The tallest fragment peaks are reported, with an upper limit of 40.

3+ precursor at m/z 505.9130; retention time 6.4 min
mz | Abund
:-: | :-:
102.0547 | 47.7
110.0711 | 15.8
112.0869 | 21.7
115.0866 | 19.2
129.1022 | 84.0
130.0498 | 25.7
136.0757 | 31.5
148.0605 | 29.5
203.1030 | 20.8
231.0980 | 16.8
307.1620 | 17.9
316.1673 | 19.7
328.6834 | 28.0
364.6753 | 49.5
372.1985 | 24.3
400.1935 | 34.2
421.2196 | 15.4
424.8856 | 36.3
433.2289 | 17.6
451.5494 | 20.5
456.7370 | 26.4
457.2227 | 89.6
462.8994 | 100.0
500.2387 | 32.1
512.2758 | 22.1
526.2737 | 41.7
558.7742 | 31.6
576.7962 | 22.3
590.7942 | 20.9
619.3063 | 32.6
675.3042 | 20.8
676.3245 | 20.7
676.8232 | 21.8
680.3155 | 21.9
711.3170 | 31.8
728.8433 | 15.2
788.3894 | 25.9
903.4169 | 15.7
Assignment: RNEGRDLAREGNE (0.99)
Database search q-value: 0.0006
Measured neutral mass: 1514.717 Da
Matched peaks: immonium E at 102.0547, immonium R-NH3 at 112.0869, y1-H2O at 130.0498, y1 at 148.0605, b5++ at 307.1620, b6++ at 364.6753, a3 at 372.1985, b3 at 400.1935, b7++ at 421.2196, b8++ at 456.7370, precursor-NH3+++ at 500.2387, b9-NH3++ at 526.2737, y10++ at 558.7742, b10-NH3++ at 590.7942, b11-NH3++ at 619.3063, y6 at 675.3042, b12-NH3++ at 676.3245, b12-NH3++ 13C at 676.8232, y12++ at 680.3155, b6-NH3 at 711.3170, y7 at 788.3894, y8 at 903.4169

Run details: The sample under study is from Medicago x varia. Peptides from in vitro digestion extracted as in published meat-digestion protocol; identification by high-resolution LC-MS/MS (LTQ Orbitrap Velos, Q Exactive HF), label-free quantitation of peptidomic and proteomic data. The peptides went into the measurement without being digested by a protease.